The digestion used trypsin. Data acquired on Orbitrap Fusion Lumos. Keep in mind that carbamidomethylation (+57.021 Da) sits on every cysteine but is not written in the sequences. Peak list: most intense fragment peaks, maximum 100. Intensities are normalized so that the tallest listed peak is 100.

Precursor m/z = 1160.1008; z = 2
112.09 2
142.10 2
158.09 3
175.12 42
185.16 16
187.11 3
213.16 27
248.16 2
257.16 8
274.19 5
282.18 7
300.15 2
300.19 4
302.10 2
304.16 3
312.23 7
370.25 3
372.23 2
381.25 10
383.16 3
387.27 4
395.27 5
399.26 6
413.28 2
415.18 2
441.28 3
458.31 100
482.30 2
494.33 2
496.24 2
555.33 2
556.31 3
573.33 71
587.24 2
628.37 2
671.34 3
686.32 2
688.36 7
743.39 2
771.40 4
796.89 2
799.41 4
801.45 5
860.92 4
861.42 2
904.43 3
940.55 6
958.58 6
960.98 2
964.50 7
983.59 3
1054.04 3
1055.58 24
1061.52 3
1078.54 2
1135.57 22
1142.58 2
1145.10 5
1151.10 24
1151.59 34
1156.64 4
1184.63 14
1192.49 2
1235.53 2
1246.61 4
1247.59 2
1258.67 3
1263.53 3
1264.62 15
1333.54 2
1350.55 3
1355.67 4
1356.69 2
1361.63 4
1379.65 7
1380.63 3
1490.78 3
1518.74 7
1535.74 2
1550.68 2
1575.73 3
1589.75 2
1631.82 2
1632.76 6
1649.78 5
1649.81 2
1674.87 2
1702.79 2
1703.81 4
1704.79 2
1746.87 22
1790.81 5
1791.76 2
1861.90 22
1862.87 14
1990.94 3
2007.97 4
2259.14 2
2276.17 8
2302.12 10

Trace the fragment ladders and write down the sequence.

For the precursor at m/z 1160.1008 in charge state 2+, the neutral mass is 2318.187 Da.

Here is the y series, read from the C-terminus and starting from water plus a proton (19.018):
y1 175.12: +156.10 = R
y2 274.19: +99.07 = V
y3 387.27: +113.08 = L/I
y4 458.31: +71.04 = A
y5 573.33: +115.02 = D
y6 688.36: +115.03 = D
y7 801.45: +113.09 = L/I
y8 964.50: +163.05 = Y
y9 1078.54: +114.04 = N
y10 1135.57: +57.03 = G
y11 1264.62: +129.05 = E
y12 1379.65: +115.03 = D
y13 1535.74: +156.09 = R
y? 1649.78: +114.04 = maybe N, or G + G
y? 2007.97: +358.19 = a gap (residues unknown)
Taking the last y ion from MH+ leaves 311.22 = a gap (residues unknown)

In the b series, reading runs from the N-terminus and begins at a proton (1.007):
b2 213.16: +212.15 = tentatively L/I + V, order unknown
b3 312.23: +99.07 = V
b4 399.26: +87.03 = S
b? 940.55: +541.29 = a gap (residues unknown)
b? 1055.58: +115.03 = D
b? 1184.63: +129.05 = E
b? 1518.74: +334.11 = a gap (residues unknown)
b? 1631.82: +113.08 = L/I

Given the precursor mass, the b ion at 399.26 and the y ion at 1649.78 break bonds that are 271.16 apart: a gap (residues unknown)

Result: <212.15>VS<271.16><114.04>RDEGNYLDDALVR, incomplete where a mass is shown. Each L may be isoleucine.

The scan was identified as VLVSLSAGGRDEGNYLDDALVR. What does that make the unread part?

212.15: VL, 212.152 by calculation
271.16: LSA, 271.153 by calculation
114.04: GG, 114.043 by calculation
Peptide mass: 2318.187 Da (calculated).

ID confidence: 99%
Assignments: 175.12: y1; 274.19: y2; 387.27: y3; 458.31: y4; 573.33: y5; 688.36: y6; 801.45: y7; 964.50: y8; 1078.54: y9; 1135.57: y10; 1264.62: y11; 1379.65: y12; 1535.74: y13; 796.89: y14^2; 1649.78: y15; 860.92: y16^2; 904.43: y17^2; 960.98: y18^2; 2007.97: y19; 1054.04: y20^2; 213.16: b2; 312.23: b3; 399.26: b4; 940.55: b10; 1055.58: b11; 1184.63: b12; 1355.67: b14; 1518.74: b15; 1631.82: b16; 1746.87: b17; 1861.90: b18; 158.09: y1-NH3; 257.16: y2-NH3; 370.25: y3-NH3; 441.28: y4-NH3; 555.33: y5-H2O; 556.31: y5-NH3; 671.34: y6-NH3; 1061.52: y9-NH3; 1246.61: y11-H2O; 1247.59: y11-NH3; 1361.63: y12-H2O; 1575.73: y14-NH3; 1632.76: y15-NH3; 1702.79: y16-H2O; 1703.81: y16-NH3; 1790.81: y17-NH3; 1990.94: y19-NH3; 381.25: b4-H2O; 494.33: b5-H2O; 185.16: a2; 1151.10: prec-H2O^2; 1151.59: prec-NH3^2; 187.11: int. VS; 282.18: int. LVS-H2O; 300.15: int. DAL; 300.19: int. LVS; 302.10: int. DEG; 413.28: int. LVSL; 415.18: int. LDDA; 112.09: Imm-R-NH3